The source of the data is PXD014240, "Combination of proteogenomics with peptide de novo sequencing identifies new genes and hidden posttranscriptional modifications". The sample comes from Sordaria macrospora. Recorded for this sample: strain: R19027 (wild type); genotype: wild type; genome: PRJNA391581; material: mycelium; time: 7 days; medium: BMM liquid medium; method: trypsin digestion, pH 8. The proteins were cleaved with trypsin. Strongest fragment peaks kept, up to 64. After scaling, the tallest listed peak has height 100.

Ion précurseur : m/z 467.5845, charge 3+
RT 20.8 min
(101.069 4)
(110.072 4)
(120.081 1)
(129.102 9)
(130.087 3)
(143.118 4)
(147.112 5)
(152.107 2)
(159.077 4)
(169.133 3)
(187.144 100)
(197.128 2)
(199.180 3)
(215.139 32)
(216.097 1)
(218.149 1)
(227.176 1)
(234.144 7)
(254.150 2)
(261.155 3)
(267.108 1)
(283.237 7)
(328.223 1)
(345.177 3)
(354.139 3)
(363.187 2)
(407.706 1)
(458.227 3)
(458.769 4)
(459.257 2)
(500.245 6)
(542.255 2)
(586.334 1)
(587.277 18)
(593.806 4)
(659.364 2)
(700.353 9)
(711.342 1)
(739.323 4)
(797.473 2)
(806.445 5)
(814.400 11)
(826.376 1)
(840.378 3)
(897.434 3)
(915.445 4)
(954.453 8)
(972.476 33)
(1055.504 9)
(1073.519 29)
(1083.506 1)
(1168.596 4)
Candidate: TLLTGTNLSHESK, high
Modifications: none | Elemental formula: C59H101N17O22 | Precursor error: +0.7 ppm | Matched intensity: 85% | Bond coverage: 11 of 12 | Source protein: Amidase domain-containing protein (SMACR_07005, A0A8S8ZT19) | Protein's organism: Sordaria macrospora | Neutral mass: 1399.732 Da | Cleavage: one end was not made by the enzyme | Order taken from the database: T1-L2
Ions assigned:
(101.069 4) (?)
(110.072 4) (Imm-H)
(120.081 1) (?)
(129.102 9) (y1-H2O)
(130.087 3) (y1-NH3)
(143.118 4) (?)
(147.112 5) (y1)
(152.107 2) (?)
(159.077 4) (int. TG)
(169.133 3) (?)
(187.144 100) (a2)
(197.128 2) (b2-H2O)
(199.180 3) (int. LL-CO)
(215.139 32) (b2)
(216.097 1) (int. TN)
(218.149 1) (?)
(227.176 1) (int. LL)
(234.144 7) (y2)
(254.150 2) (?)
(261.155 3) (?)
(267.108 1) (int. HE)
(283.237 7) (?)
(328.223 1) (b3)
(345.177 3) (y3-H2O)
(354.139 3) (int. SHE)
(363.187 2) (y3)
(407.706 1) (y7^2)
(458.227 3) (y8^2)
(458.769 4) (?)
(459.257 2) (?)
(500.245 6) (y4)
(542.255 2) (?)
(586.334 1) (?)
(587.277 18) (y5)
(593.806 4) (y11^2)
(659.364 2) (?)
(700.353 9) (y6)
(711.342 1) (?)
(739.323 4) (?)
(797.473 2) (?)
(806.445 5) (?)
(814.400 11) (y7)
(826.376 1) (?)
(840.378 3) (?)
(897.434 3) (y8-H2O)
(915.445 4) (y8)
(954.453 8) (y9-H2O)
(972.476 33) (y9)
(1055.504 9) (y10-H2O)
(1073.519 29) (y10)
(1083.506 1) (?)
(1168.596 4) (y11-H2O)